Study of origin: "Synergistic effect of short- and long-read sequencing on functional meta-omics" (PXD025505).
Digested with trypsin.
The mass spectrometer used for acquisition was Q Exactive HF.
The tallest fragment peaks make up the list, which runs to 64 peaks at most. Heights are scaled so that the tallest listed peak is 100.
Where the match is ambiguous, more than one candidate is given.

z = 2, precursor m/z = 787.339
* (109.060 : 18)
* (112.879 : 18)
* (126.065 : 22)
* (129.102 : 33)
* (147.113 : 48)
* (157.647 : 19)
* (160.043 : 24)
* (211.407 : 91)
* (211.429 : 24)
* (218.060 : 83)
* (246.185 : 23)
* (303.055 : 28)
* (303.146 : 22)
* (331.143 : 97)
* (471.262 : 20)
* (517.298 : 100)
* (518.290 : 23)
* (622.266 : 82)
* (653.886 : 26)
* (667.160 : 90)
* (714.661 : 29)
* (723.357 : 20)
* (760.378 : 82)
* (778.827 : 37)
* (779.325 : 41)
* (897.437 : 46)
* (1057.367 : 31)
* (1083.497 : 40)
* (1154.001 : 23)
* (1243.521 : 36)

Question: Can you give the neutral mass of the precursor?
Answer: First m/z − 1.00728, then × 2: 1572.663 Da.

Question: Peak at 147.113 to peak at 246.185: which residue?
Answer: The residue matching the gap of 99.072 is valine (V), residue mass 99.068.

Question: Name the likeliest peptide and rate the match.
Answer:
#1 C[+57.0215]GIC[+57.0215]GEHGGEPSSVK: near certain

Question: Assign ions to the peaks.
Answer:
147.113	y1+
246.185	y2+
517.298	y5+
760.378	y8+
897.437	y9+
1083.497	y11+
1243.521	y12+
622.266	y12++
218.060	b2+
331.143	b3+
1057.367	b10+
129.102	y1-H2O+
303.146	a3+
778.827	parent-NH3++
779.325	parent-NH3++ isotope